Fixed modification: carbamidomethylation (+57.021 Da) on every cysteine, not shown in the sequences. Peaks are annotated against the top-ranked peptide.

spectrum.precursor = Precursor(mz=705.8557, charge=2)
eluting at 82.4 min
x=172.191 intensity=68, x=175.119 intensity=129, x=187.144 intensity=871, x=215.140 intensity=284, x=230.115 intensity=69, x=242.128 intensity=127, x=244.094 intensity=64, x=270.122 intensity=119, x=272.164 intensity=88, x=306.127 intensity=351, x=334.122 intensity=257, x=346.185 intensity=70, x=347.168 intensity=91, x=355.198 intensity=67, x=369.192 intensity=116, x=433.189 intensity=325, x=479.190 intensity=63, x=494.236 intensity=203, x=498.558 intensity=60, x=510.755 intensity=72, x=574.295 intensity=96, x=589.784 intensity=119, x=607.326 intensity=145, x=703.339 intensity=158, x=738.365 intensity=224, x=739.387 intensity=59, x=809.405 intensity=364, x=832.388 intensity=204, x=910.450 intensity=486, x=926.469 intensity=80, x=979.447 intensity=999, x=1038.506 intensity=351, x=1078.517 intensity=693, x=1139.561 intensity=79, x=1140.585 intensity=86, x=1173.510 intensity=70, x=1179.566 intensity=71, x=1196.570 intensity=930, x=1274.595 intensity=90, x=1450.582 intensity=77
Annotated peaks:
175.119	y1
347.168	y3
494.236	y4
607.326	y5
738.365	y6
809.405	y7
910.450	y8
1038.506	y9
1139.561	y10
1196.570	y11
215.140	b2
272.164	b3
510.755	y9-H2O^2
1179.566	y11-NH3
589.784	y11-H2O^2
355.198	b4-H2O
187.144	a2
230.115	internal-TQ
Shortlist:
1. TLGTQTAMIFGDR (prob. 99%)
PTMs: none; Calculated monoisotopic mass: 1409.6973 Da; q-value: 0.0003; Protein's organism: Ramazzottius varieornatus; Order not fixed by the main ion series: T1-L2, G11-D12
Likely co-fragmented peptide: M[+15.9949]WVFEEEVNGR, 2+, precursor 706.32. Ions: b2 334.122, y3 346.185, b3 433.189, y5 574.295, y6 703.339, y7 832.388, y8 979.447, y9 1078.517

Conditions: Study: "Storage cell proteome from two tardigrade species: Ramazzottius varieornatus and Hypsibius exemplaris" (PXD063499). Species listed for the study: Ramazzottius varieornatus and Hypsibius exemplaris. Experimental condition: material: storage cells; treatment: starved 48 h. Protein digestion was performed with trypsin. The fragmentation method was HCD, and the measurements were made on Orbitrap Exploris 480.